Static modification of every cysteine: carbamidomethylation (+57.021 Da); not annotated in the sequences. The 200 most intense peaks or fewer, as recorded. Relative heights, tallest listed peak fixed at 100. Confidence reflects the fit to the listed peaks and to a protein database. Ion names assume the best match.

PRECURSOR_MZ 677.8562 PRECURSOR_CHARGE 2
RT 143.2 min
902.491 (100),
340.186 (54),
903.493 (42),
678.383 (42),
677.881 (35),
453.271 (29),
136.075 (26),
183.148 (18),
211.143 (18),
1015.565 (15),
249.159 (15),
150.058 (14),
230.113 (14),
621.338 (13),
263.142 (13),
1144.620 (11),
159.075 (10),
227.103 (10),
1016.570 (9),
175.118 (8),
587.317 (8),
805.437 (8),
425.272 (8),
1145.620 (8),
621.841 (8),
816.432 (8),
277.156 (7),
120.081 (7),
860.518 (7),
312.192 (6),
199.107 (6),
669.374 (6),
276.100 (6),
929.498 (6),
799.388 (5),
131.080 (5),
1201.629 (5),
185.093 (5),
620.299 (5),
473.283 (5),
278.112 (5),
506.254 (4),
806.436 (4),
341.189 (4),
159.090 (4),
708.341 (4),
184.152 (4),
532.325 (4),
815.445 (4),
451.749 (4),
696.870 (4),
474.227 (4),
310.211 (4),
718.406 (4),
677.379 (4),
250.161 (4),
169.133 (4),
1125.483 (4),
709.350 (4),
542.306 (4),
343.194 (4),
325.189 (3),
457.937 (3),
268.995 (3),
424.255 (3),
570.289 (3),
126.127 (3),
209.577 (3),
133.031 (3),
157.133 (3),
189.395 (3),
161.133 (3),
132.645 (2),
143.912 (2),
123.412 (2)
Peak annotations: 150.06 (y1), 263.14 (y2), 159.08 (b2), 230.11 (b3), 343.19 (b4), 506.25 (b5), 620.30 (b6), 816.43 (b8), 929.50 (b9), 325.19 (b4-18), 799.39 (b8-17), 131.08 (a2), 310.21 (internal PVI), 424.26 (internal NPVI), 136.08 (immonium Y)
Assignment: SAAIYNPVIYIM
ID confidence: 99%
Formula: C64H99N13O17S; Theoretical neutral mass: 1353.7003 Da; Precursor error: -1.8 ppm; Bonds covered: 9 of 11; Protein match: Rhodopsin (RHO, P08100); Protein positions: 297-308; Taxon: Homo sapiens; Neutral mass: 1353.698 Da; Residues whose order the peaks leave open: S1-A2, P7-V8

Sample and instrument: Taxon: Homo sapiens. Conditions of this sample: material: retinal pigment epithelium, organelle-enriched fraction; clinical group: early AMD (Minnesota Grading System stage 2). Cleaved with trypsin. Instrument for these spectra: Orbitrap Fusion Lumos.